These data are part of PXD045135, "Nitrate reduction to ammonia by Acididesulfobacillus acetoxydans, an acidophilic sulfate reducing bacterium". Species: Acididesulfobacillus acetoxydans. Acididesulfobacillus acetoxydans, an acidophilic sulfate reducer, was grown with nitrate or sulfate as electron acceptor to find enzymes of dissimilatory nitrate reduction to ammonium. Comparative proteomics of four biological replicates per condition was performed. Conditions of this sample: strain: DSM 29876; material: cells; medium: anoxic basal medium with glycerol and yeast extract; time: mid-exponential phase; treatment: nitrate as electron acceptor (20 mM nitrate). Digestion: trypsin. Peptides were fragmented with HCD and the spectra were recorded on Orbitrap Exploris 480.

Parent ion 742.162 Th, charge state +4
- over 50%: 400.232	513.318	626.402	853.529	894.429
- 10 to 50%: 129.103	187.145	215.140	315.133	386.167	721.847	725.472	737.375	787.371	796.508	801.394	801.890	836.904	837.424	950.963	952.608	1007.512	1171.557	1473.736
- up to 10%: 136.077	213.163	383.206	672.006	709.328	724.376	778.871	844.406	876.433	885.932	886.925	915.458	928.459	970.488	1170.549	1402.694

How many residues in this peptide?
Residue count: 29.

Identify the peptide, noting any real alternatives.
1. TLMSNAYNLAHSVAQADLLVGAVLIPGAR, 0.99

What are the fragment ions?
[(136.077, "Y immonium"), (187.145, "a2"), (213.163, "int(LV)"), (215.140, "b2"), (315.133, "int(QAD)"), (383.206, "y4-NH3"), (386.167, "int(AQAD)"), (400.232, "y4"), (513.318, "y5"), (626.402, "y6"), (725.472, "y7"), (796.508, "y8"), (801.394, "b15++"), (801.890, "b15++ isotope"), (836.904, "b16++"), (853.529, "y9"), (894.429, "b17++"), (950.963, "b18++"), (952.608, "y10"), (1007.512, "b19++"), (1402.694, "b13"), (1473.736, "b14")]

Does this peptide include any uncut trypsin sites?
Missed cleavages: none.

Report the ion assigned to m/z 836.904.
The ion b16++ accounts for m/z 836.904: the first 16 residues (TLMSNAYNLAHSVAQA), charge 2+.